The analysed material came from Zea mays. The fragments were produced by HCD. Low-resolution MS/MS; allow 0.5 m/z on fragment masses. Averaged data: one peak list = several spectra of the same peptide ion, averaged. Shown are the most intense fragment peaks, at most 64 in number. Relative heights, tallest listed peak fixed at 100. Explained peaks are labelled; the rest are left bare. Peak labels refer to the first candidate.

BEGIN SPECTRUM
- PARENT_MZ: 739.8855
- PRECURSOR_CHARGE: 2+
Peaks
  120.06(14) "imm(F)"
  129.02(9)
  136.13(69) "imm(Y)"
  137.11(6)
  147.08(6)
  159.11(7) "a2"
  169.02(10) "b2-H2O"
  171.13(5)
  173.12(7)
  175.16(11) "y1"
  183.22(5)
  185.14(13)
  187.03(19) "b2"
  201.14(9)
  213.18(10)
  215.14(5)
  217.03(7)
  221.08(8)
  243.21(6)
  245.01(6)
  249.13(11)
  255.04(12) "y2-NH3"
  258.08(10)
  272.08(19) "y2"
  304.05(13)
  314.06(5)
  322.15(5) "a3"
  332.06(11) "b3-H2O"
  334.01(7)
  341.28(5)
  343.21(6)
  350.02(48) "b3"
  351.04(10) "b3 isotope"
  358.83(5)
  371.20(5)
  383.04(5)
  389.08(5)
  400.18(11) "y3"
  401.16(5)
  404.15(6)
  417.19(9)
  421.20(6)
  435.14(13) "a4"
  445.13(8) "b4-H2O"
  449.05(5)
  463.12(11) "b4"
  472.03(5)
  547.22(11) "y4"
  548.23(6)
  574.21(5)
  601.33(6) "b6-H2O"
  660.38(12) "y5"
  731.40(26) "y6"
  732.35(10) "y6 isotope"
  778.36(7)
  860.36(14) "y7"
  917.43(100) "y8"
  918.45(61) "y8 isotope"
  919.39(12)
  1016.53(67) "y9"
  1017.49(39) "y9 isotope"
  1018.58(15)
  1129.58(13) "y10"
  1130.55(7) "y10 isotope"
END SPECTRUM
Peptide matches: {"EGYIVGEALFQPR": 0.99}
Modifications: none; Share of listed intensity explained: 71%; Bond coverage: 11 of 12; Residues the ladder does not order: E1-G2